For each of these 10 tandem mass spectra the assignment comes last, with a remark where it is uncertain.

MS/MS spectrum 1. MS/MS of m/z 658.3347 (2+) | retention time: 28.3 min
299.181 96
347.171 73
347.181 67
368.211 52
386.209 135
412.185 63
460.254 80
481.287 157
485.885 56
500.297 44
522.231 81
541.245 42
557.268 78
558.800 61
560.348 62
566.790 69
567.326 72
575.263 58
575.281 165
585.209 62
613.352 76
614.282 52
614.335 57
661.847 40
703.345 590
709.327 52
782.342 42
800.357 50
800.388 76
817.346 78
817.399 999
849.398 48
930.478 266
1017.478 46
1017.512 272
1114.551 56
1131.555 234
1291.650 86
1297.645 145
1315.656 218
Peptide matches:
- AINSLNGADLDGR: high, 99%
Molecular formula: C53H90N18O21
Monoisotopic mass: 1314.6528 Da
Share of listed intensity explained: 63%
Cleavages seen: 8 of 12
Peak annotations: {"b3+": 299.18, "y3+": 347.17, "b4+": 386.21, "y4+": 460.25, "b5-H2O+": 481.29, "y5-H2O+": 557.27, "y5+": 575.28, "y7+": 703.35, "y8-NH3+": 800.36, "y8+": 817.40, "y9+": 930.48, "y10+": 1017.51, "y11+": 1131.56}

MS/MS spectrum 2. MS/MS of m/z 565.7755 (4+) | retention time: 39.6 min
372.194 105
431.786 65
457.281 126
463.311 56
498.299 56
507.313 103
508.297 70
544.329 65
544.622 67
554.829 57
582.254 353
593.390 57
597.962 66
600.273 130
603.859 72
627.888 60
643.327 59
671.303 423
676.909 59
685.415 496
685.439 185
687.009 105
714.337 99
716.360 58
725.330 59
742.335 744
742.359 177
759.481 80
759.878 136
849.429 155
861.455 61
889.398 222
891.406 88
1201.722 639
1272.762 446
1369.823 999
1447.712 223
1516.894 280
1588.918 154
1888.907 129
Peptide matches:
- DKQPC(cam)IADYAHLGPEDFKR: low, 60%
- anything else: low, 40%
Peak annotations: {"b3+": 372.19, "y14+++": 544.62, "y15+++": 597.96, "b6-NH3+": 725.33, "b6+": 742.36, "y13++": 759.88, "y12+": 1447.71, "y16+": 1888.91}

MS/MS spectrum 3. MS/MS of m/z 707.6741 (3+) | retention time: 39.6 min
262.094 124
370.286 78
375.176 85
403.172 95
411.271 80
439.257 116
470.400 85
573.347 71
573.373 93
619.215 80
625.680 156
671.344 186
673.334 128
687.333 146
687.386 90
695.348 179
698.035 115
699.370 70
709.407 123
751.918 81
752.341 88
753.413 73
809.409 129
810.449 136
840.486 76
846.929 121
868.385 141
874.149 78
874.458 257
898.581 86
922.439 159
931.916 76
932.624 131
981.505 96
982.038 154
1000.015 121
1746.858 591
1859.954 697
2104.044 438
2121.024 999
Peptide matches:
- C(cam)TLEDLRGGGPDYNADVLR: fairly high, 90%
Molecular formula: C88H141N27O32S
Monoisotopic mass: 2119.9957 Da
Share of listed intensity explained: 42%
Cleavages seen: 6 of 18
Peak annotations: {"b3+": 375.18, "y5+": 573.35, "y6+": 687.39, "y13++": 695.35, "y15++": 809.41, "y16+": 1746.86, "y17+": 1859.95, "precursor+": 2121.02}

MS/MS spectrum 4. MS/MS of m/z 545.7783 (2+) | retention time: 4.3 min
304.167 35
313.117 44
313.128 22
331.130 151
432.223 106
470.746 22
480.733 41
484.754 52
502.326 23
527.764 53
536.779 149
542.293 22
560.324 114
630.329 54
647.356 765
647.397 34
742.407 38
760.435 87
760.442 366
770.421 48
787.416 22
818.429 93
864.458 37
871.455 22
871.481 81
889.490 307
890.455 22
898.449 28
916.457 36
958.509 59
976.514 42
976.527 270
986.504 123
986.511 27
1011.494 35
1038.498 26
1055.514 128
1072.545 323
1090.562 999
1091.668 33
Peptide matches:
- NSEISKQER: high, 99%
Molecular formula: C43H75N15O18
Monoisotopic mass: 1089.5415 Da
Share of listed intensity explained: 61%
Cleavages seen: 8 of 8
Peak annotations: {"y2+": 304.17, "b3-H2O+": 313.12, "b3+": 331.13, "y3+": 432.22, "precursor-H2O++": 536.78, "y4+": 560.32, "y5-NH3+": 630.33, "y5+": 647.36, "y6+": 760.44, "b7+": 787.42, "y7-H2O+": 871.46, "y7+": 889.49, "b8-H2O+": 898.45, "b8+": 916.46, "y8-H2O+": 958.51, "y8+": 976.51, "precursor+": 1090.56}

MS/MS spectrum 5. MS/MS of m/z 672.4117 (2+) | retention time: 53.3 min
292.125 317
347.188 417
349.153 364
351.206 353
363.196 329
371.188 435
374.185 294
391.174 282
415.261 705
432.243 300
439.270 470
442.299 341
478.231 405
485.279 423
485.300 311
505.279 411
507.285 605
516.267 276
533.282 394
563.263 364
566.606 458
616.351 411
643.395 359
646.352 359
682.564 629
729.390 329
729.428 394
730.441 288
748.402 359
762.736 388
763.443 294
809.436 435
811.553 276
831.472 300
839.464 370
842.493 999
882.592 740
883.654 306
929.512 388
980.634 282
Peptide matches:
- NAYLALPVILTR: fairly high, 90%
Molecular formula: C63H106N16O16
Monoisotopic mass: 1342.7973 Da
Share of listed intensity explained: 17%
Cleavages seen: 4 of 11
Peak annotations: {"b3+": 349.15, "b5+": 533.28, "y7+": 811.55, "b8+": 842.49, "y8+": 882.59}

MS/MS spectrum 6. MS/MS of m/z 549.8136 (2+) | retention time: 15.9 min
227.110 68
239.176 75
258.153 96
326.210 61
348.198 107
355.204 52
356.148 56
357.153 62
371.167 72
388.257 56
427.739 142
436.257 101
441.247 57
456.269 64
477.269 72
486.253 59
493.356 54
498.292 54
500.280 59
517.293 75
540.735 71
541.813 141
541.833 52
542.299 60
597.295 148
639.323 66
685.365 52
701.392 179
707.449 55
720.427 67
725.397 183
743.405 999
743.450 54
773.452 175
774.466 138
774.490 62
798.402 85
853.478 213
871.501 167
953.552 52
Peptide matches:
- NLKPEELQK: fairly high, 95%
Molecular formula: C48H83N13O16
Monoisotopic mass: 1097.6081 Da
Share of listed intensity explained: 46%
Cleavages seen: 4 of 8
Peak annotations: {"internal-PEE": 356.15, "y3+": 388.26, "y7-NH3++": 427.74, "b4-NH3+": 436.26, "y4-NH3+": 500.28, "y4+": 517.29, "y6-H2O+": 725.40, "y6+": 743.41, "y7-H2O+": 853.48, "y7+": 871.50}

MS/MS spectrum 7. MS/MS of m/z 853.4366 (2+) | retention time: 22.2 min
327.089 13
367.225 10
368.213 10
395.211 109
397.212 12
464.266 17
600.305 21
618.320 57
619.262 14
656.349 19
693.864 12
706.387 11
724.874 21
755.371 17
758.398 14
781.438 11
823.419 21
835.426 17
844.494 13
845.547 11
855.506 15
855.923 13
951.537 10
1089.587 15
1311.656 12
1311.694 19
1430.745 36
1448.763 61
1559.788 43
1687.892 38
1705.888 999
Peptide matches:
- ASVHPGGVFVHPSGTEK: fairly high, 90%
Molecular formula: C76H116N22O23
Monoisotopic mass: 1704.8584 Da
Share of listed intensity explained: 82%
Cleavages seen: 5 of 16
Peak annotations: {"b4+": 395.21, "y6-H2O+": 600.31, "y6+": 618.32, "y13++": 656.35, "y14++": 724.87, "y13+": 1311.69, "b15+": 1430.75, "y14+": 1448.76, "b16+": 1559.79, "precursor+": 1705.89}

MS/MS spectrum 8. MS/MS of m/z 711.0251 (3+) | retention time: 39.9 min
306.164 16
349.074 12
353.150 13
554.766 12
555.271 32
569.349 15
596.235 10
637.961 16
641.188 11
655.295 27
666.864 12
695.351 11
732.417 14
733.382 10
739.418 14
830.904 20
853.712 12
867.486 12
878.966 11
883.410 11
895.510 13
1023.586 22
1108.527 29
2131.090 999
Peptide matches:
- RVEAIYYKPQEVYDAMR: fairly high, 90%
Molecular formula: C96H147N25O28S
Monoisotopic mass: 2130.0568 Da
Share of listed intensity explained: 85%
Cleavages seen: 6 of 16
Peak annotations: {"y2+": 306.16, "y9++": 554.77, "b5+": 569.35, "y5+": 655.30, "b6+": 732.42, "y7+": 883.41, "b8+": 1023.59, "y9+": 1108.53, "precursor+": 2131.09}

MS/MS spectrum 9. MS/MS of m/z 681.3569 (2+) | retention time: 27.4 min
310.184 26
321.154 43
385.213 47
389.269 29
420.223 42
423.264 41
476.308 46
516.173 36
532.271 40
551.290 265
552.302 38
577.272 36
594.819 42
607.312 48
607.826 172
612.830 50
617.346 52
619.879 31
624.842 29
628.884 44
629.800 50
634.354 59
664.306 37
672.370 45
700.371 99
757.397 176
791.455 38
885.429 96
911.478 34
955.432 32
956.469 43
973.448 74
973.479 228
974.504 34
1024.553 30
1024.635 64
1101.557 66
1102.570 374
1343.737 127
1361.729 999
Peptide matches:
- FIKSEGYGGLYK: high, 99%
Molecular formula: C65H96N14O18
Monoisotopic mass: 1360.7027 Da
Share of listed intensity explained: 25%
Cleavages seen: 7 of 11
Peak annotations: {"y2+": 310.18, "y3+": 423.26, "y10++": 551.29, "y11++": 607.83, "precursor-H2O++": 672.37, "y6+": 700.37, "y7+": 757.40, "y9+": 973.45, "y10+": 1101.56}

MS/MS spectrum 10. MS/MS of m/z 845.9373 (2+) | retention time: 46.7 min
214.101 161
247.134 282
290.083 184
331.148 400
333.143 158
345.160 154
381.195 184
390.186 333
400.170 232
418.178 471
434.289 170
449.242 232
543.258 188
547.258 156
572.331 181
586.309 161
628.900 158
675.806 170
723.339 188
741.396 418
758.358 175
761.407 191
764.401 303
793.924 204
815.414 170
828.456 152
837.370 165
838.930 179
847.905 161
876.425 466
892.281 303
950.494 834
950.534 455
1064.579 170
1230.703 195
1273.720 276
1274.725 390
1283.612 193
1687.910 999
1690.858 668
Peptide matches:
- C(cam)IGSPILSVDSLSSQK: fairly high, 90%
Molecular formula: C71H123N19O26S
Monoisotopic mass: 1689.8607 Da
Share of listed intensity explained: 28%
Cleavages seen: 4 of 15
Peak annotations: {"b3+": 331.15, "a4+": 390.19, "b4-H2O+": 400.17, "b4+": 418.18, "y4+": 449.24, "y9+": 950.49, "y12+": 1273.72, "y12+ M+1": 1274.73}

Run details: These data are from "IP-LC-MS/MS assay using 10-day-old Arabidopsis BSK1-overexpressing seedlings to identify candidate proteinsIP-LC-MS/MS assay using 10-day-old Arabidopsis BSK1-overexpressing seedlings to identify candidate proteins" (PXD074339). Derived from Arabidopsis thaliana. The sample: material: seedlings; time: 10 days; extract: anti-GFP immunoprecipitation. enzyme=trypsin. MS instrument: timsTOF Pro | fragmentation: CID.